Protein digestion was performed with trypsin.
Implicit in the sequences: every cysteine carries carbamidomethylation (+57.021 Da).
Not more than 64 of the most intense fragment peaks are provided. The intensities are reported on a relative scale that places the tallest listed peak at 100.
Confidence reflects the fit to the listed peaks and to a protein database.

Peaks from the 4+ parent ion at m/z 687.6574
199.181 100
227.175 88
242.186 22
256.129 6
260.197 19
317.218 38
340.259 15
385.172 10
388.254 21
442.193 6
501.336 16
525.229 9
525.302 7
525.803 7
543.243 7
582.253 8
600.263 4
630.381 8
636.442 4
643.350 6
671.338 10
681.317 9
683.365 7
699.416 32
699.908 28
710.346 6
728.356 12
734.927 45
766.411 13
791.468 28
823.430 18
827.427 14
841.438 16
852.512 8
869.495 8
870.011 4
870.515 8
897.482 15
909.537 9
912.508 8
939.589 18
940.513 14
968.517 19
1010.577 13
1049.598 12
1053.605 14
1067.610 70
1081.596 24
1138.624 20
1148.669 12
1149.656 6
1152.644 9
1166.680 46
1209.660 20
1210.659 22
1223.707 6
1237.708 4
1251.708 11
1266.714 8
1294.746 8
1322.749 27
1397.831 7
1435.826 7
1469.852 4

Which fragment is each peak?
y2 +IK: 260.197
y3 +G: 317.218
y4 +A: 388.254
y5 +L: 501.336
y6 +E: 630.381
y9 +PIV: 939.589
y14^2: 699.416
y15^2 +A: 734.927
y16^2 +I: 791.468
b2 +IL: 227.175
b3 +L: 340.259
b6 +KPA: 636.442
b8 +SE: 852.512
b9 +G: 909.537
b10 +T: 1010.577
b11 +G: 1067.610
b12 +V: 1166.680
y2-H2O: 242.186
b11-H2O: 1049.598
b11-H2O^2: 525.302
b12-H2O: 1148.669
b12-NH3: 1149.656
a2: 199.181
int PAS: 256.129
int PASE: 385.172
int PASEG: 442.193
int PASEGT: 543.243
b11-H2O^2 13C: 525.803

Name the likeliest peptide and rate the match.
ILLKPASEGTGVIAGGSTRPIVELAGIK 99%

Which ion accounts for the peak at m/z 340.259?
Peak m/z 340.259 -> b3: the first 3 residues (ILL), charge 1+.

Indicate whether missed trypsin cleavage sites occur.
Missed cleavages: none.

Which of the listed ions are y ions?
y2, y3, y4, y5, y6, y9, y14, y15 and y16.

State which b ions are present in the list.
b2, b3, b6, b8, b9, b10, b11 and b12.